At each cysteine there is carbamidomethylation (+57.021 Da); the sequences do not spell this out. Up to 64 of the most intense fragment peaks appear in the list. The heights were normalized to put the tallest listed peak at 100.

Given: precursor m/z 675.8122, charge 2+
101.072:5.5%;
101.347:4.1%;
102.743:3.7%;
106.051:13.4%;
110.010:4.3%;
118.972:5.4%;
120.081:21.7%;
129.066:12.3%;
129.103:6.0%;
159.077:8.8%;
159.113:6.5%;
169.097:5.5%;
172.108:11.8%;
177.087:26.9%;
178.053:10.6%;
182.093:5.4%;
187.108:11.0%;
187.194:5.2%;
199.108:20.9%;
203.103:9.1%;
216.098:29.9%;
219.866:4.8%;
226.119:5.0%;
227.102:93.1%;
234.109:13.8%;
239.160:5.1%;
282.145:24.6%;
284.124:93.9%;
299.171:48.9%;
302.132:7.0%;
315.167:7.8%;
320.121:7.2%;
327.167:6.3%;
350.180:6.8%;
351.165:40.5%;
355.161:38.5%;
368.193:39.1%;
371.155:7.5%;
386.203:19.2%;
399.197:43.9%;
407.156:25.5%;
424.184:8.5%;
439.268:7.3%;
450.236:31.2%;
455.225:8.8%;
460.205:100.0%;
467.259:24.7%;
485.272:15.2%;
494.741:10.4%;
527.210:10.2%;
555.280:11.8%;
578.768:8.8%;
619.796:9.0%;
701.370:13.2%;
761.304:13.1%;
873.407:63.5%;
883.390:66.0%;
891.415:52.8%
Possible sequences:
1. QAVSVSFGDPEGAS, 0.90
2. QAVSVSFGDPEGSA, 0.10
Calculated mass: 1349.6099 Da | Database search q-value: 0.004 | From protein: Alpha-defensin 24 (Defa24, Q5G865) | Position in protein: 40-53 | Taxon: Mus musculus | Observed mass: 1349.610 Da
Peak annotations, taking the likeliest candidate: y1 106.051, y2 177.087, y3 234.109, y5 460.205, b3 299.171, b4 386.203, b5 485.272, b9 891.415, y2-H2O 159.077, y3-H2O 216.098, y8-H2O 761.304, b2-H2O 182.093, b3-NH3 282.145, b4-H2O 368.193, b5-H2O 467.259, b6-NH3 555.280, b7-H2O 701.370, b9-H2O 873.407, a1 101.072, a2 172.108, int. GA 129.066, int. VS-CO 159.113, int. VS-H2O 169.097, int. VS 187.108, int. PE-CO 199.108, int. PE 227.102, int. PEG 284.124, int. PEGA 355.161, int. SFGD 407.156, immonium F 120.081

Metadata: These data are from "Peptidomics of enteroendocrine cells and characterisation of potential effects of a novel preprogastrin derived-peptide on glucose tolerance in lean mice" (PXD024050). Species of origin: Mus musculus. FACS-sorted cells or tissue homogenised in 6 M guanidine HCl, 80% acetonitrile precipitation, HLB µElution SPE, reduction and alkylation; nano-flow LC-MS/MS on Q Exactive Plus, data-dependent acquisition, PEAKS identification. The peptides were analyzed without enzymatic digestion.